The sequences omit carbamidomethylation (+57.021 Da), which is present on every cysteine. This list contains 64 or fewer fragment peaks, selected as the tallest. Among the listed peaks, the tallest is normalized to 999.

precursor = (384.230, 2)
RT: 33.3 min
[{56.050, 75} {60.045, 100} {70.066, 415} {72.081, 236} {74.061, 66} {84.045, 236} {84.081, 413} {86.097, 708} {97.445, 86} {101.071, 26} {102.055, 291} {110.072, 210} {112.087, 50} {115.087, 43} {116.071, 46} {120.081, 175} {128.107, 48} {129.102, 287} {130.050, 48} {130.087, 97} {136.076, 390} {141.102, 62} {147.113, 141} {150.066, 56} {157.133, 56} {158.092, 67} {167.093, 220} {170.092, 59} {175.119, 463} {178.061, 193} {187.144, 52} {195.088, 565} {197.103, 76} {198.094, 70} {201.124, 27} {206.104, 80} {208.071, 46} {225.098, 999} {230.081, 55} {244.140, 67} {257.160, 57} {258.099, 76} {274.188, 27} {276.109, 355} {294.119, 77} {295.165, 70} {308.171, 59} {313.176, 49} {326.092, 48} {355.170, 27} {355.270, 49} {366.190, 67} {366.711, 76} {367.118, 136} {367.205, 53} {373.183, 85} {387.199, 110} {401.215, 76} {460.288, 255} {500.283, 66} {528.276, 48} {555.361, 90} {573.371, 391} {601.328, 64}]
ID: GHLSVVR, 80%
Explained peaks:
ion	m/z
immonium L/I	86.097
b2	195.088
y1	175.119
y5	573.371
y4	460.288
immonium V	72.081
a2	167.093
immonium H	110.072
immonium S	60.045
y5-H2O	555.361
y1-NH3	158.092
b3	308.171
y2-NH3	257.160
immonium R-NH3	112.087
y2	274.188

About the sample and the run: The sample was taken from Mus musculus. Experimental condition: material: whole brain lysate immunoprecipitate; treatment: anti-Gαo IP, GDP; dose: 100 µM nucleotide; extract: gel plug in-gel tryptic digest. The digest was prepared with trypsin. MS instrument: Q Exactive Plus | fragmentation: HCD.